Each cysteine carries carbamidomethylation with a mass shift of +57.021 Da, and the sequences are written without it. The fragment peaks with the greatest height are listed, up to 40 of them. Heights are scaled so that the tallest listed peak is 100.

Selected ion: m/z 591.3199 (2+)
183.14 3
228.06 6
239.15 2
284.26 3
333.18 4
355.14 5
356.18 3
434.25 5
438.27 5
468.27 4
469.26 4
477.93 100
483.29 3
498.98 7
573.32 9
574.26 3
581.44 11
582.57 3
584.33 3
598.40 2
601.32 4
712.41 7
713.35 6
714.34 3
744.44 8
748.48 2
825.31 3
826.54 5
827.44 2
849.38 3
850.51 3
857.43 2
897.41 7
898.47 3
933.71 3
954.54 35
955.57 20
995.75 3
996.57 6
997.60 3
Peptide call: AGVPLYFTGTR (99%)
Modifications: none; Elemental formula: C55H84N14O15; Error: +1.0 ppm; Intensity explained: 69%; Backbone bonds with an ion: 6 of 10; Precursor neutral mass: 1180.625 Da; Residues whose order the peaks leave open: A1-V3, G9-R11
Fragment annotation: 228.06 = b3, 333.18 = y3, 434.25 = y4, 438.27 = b5, 477.93 = y8^2+, 573.32 = a6, 581.44 = y5, 582.57 = y5 M+1, 601.32 = b6, 744.44 = y6, 748.48 = b7, 849.38 = b8, 857.43 = y7, 954.54 = y8, 955.57 = y8 M+1

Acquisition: Biological source: Cutibacterium granulosum DSM 20700. Proteolytic enzyme: trypsin. Note that the data were acquired on Orbitrap Fusion Lumos with CID fragmentation. Fragment tolerance: 0.5 m/z.